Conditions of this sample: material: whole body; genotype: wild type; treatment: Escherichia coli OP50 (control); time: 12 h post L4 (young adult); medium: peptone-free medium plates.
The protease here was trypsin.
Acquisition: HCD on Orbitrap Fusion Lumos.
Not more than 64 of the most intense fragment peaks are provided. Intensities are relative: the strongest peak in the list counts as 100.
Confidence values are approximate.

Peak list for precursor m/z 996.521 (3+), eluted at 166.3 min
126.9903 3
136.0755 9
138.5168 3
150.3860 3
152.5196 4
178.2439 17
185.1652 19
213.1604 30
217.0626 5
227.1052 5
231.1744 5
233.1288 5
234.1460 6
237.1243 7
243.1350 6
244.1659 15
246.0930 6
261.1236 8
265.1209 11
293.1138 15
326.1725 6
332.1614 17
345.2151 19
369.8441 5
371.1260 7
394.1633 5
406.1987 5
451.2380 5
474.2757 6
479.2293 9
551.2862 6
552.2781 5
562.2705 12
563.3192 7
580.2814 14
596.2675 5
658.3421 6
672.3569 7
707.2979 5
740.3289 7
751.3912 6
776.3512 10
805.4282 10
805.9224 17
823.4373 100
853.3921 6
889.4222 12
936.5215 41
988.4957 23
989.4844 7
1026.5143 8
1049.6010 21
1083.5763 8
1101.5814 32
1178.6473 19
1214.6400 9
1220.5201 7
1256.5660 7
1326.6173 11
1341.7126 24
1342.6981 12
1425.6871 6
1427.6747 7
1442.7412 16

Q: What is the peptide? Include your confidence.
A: {"VILGSSTSDQIIETTTYELLPYAFTPK": "very high"}

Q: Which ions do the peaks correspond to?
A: 136.0755 [imm. Y]; 185.1652 [a2+]; 213.1604 [b2+]; 233.1288 [PY-CO internal]; 237.1243 [TY-CO internal]; 243.1350 [IE internal]; 244.1659 [y2+]; 261.1236 [PY internal]; 265.1209 [TY internal]; 293.1138 [YE internal]; 332.1614 [PYA internal]; 345.2151 [y3+]; 394.1633 [TYE internal]; 406.1987 [YEL internal]; 474.2757 [y4-H2O+]; 479.2293 [PYAF internal]; 563.3192 [y5+]; 580.2814 [PYAFT internal]; 805.4282 [y7-H2O+]; 823.4373 [y7+]; 936.5215 [y8+]; 988.4957 [b10+]; 1049.6010 [y9+]; 1083.5763 [b11-H2O+]; 1101.5814 [b11+]; 1178.6473 [y10+]; 1341.7126 [y11+]

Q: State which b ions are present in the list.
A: b2, b10 and b11.

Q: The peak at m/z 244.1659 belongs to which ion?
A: That's y2+ at m/z 244.1659, in other words the last 2 residues (PK), charge 1+.

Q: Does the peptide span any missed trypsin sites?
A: No site was missed.

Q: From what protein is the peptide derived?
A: Cytidine deaminase (cdd-1, Q22922), residues 110 to 136.